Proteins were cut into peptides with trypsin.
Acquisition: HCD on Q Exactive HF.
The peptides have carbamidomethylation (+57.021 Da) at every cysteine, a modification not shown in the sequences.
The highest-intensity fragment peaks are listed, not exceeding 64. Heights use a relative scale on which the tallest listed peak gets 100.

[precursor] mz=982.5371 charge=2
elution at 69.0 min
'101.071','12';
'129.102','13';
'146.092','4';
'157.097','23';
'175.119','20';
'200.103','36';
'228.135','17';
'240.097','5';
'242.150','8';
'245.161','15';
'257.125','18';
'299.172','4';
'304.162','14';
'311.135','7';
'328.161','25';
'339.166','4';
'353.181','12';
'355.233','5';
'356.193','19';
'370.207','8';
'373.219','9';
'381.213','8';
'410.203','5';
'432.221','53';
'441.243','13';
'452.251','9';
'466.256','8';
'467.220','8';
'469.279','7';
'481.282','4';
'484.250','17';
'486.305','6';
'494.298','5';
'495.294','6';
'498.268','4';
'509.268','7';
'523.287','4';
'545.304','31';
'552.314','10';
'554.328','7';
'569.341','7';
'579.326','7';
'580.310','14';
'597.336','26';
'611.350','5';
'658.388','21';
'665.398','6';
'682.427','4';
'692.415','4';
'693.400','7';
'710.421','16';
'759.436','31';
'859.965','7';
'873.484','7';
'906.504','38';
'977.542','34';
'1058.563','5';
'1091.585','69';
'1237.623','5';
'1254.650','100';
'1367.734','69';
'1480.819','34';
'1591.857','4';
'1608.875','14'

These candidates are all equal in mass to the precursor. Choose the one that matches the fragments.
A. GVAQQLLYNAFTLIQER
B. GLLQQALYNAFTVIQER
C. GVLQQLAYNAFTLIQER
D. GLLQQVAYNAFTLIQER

Selected: A, GVAQQLLYNAFTLIQER. b and y ions matched in the spectrum: 21 for A, 5 for B, 14 for C and 13 for D.

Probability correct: 99%
Ions assigned: y10 = 1254.650; y9 = 1091.585; y11 = 1367.734; y3 = 432.221; y7 = 906.504; internal AQ = 200.103; y12 = 1480.819; y8 = 977.542; y4 = 545.304; y6 = 759.436; b6 = 597.336; internal AQQ = 328.161; b2 = 157.097; y5 = 658.388; y1 = 175.119; b4 = 356.193; internal QQ = 257.125; b3 = 228.135; b5 = 484.250; b7 = 710.421; y13 = 1608.875; y2 = 304.162; b6-NH3 = 580.310; a2 = 129.102; internal AQQL = 441.243; immonium Q = 101.071; internal QL = 242.150; b5-NH3 = 467.220; internal QQL = 370.207; a6 = 569.341; y14-H2O++ = 859.965; b7-NH3 = 693.400; b6-H2O = 579.326; b8 = 873.484; internal QLL = 355.233; y10-NH3 = 1237.623; b10 = 1058.563; b7-H2O = 692.415; y13-NH3 = 1591.857; internal VAQ = 299.172; b4-NH3 = 339.166; a7 = 682.427